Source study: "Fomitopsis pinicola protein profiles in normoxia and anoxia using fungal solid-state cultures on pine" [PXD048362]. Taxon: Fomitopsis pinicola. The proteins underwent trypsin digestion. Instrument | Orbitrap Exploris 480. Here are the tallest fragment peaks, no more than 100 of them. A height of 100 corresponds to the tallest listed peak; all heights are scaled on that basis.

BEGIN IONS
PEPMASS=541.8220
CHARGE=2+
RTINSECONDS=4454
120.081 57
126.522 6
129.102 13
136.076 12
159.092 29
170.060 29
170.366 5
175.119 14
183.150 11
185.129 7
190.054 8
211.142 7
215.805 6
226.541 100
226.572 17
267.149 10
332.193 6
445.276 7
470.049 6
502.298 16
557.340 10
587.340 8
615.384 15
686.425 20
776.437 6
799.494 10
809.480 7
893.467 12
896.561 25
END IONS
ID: WPLAIGLGGAK
Conf.: 99%
Lower-ranked matches: none in contention
Molecular formula: C52H83N13O12 | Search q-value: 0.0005
Marked peaks: 129.102: y1-H2O | 159.092: Imm-W | 332.193: y4 | 445.276: y5 | 502.298: y6 | 615.384: y7 | 686.425: y8 | 799.494: y9 | 896.561: y10